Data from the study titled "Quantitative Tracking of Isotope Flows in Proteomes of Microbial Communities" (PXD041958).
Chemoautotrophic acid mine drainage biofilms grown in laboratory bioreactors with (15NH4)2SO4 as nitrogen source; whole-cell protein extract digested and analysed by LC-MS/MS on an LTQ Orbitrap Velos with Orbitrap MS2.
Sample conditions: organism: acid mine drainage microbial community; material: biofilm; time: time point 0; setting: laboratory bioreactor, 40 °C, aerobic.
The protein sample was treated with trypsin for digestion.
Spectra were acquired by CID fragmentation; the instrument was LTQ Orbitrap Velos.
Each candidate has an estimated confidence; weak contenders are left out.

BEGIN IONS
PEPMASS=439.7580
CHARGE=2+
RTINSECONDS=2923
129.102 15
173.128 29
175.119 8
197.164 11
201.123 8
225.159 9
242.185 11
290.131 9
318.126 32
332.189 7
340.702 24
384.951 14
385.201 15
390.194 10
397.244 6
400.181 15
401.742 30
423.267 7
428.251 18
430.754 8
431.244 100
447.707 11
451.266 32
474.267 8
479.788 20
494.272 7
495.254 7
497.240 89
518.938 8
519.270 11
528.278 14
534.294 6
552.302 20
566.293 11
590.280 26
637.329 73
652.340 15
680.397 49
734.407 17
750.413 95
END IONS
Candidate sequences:
1) KLADLYR: secure, 99%
Molecular formula: C40H67N11O11
Theoretical neutral mass: 877.5022 Da
Precursor error: -0.8 ppm
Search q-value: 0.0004
Neutral mass: 877.501 Da
Matched peaks:
mz,ion
431.244,parent-NH3++
750.413,y6
637.329,y5
451.266,y3
428.251,b4
566.293,y4
242.185,b2
225.159,b2-NH3
430.754,parent-H2O++
175.119,y1